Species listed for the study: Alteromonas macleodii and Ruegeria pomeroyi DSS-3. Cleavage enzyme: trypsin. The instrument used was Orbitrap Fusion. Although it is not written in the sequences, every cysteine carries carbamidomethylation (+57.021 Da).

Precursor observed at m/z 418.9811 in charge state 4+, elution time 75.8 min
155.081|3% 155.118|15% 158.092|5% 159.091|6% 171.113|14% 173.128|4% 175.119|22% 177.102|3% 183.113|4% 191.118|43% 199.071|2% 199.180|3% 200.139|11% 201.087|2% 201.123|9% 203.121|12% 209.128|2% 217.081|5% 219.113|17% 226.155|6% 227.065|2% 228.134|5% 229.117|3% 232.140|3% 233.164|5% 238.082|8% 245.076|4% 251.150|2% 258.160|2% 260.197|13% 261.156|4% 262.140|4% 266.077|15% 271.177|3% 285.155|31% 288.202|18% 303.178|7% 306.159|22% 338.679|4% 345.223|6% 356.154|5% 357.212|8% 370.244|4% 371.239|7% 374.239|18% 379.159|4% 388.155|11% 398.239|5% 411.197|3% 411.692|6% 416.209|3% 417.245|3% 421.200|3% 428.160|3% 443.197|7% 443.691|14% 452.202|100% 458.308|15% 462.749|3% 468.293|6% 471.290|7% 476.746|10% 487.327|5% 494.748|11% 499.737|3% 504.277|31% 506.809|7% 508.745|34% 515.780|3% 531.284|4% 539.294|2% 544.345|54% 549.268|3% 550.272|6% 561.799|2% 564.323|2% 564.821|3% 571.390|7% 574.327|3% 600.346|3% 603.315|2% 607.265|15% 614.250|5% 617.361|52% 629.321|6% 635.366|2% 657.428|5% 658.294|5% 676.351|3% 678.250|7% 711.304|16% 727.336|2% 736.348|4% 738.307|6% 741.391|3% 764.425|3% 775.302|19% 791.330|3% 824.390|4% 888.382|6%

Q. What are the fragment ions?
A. [(260.197, "y2 +LK"), (374.239, "y3 +N"), (487.327, "y4 +I"), (544.345, "y5 +G"), (657.428, "y6 +L"), (226.155, "b2 +KP"), (452.202, "b8++"), (508.745, "b9++ +L"), (357.212, "y3-NH3"), (209.128, "b2-NH3"), (443.197, "b8-H2O++"), (443.691, "b8-NH3++"), (499.737, "b9-H2O++"), (285.155, "int. GIN"), (398.239, "int. LGIN")]

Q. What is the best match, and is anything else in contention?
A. KPGM(+15.99)SRDDLLGINLK (firm)